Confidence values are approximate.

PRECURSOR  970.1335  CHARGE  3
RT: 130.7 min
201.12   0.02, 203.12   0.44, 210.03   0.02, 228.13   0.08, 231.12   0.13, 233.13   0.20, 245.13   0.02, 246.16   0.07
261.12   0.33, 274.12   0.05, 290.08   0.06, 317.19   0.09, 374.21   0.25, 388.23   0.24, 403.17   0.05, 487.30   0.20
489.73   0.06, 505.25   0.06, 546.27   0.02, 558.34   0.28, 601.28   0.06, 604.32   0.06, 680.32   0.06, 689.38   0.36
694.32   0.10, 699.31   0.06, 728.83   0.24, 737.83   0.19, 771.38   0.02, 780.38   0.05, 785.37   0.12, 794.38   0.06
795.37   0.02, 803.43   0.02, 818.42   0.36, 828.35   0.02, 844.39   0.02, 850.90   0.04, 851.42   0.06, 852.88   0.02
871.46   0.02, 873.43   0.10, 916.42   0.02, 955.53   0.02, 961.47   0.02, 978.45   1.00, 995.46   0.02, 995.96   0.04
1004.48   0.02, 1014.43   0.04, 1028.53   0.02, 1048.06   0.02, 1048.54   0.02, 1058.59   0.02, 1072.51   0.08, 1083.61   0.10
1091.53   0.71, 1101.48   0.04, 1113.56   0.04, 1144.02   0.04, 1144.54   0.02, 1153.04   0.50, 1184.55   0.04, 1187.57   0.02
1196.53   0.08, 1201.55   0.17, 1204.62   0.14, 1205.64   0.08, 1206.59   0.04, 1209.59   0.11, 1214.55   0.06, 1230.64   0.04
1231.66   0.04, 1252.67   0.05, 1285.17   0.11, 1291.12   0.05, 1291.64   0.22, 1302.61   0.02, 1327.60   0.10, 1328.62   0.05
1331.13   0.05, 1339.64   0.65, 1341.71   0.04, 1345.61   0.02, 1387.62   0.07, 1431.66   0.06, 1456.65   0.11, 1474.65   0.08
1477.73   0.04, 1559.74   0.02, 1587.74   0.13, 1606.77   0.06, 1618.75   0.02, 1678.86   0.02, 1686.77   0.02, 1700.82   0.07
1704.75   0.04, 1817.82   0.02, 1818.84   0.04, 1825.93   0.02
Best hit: MVPYLPERSNDEWSILC(+57.02)EMAVAAAR, probability 99%
Chemical formula: C126H198N34O39S3 | Calculated mass: 2907.3718 Da | Mass error: +2.4 ppm | Explained intensity: 68% | Cleavages seen: 18 of 24 | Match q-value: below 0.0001
Peaks accounted for: internal SI 201.12, a2 203.12, b2 231.12, internal PY-CO 233.13, y2 246.16, internal PY 261.12, internal LC(+57.02) 274.12, internal C(+57.02)E 290.08, y3 317.19, internal PYL 374.21, y4 388.23, internal LC(+57.02)E 403.17, y5 487.30, y9 2+ 489.73, y10 2+ 546.27, y6 558.34, b5 604.32, y7 689.38, internal PERSND 699.31, y14-NH3 2+ 795.37, y8 818.42, b14 2+ 852.88, y9 978.45, y10 1091.53, y20-H2O 2+ 1144.02, y20 2+ 1153.04, b10 1187.57, y11 1204.62, y21 2+ 1209.59, y22 2+ 1291.12, y12 1291.64, b11 1302.61, y23-NH3 2+ 1331.13, y23 2+ 1339.64, b12 1431.66, y13 1477.73, y14 1606.77, b14-H2O 1686.77, b14 1704.75

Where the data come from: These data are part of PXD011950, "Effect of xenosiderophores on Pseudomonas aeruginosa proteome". Taxon: Pseudomonas aeruginosa PAO1. Sample details: strain: PAO1; material: cell lysate; medium: iron-starvation medium. The proteins underwent trypsin digestion. Instrument | Q Exactive.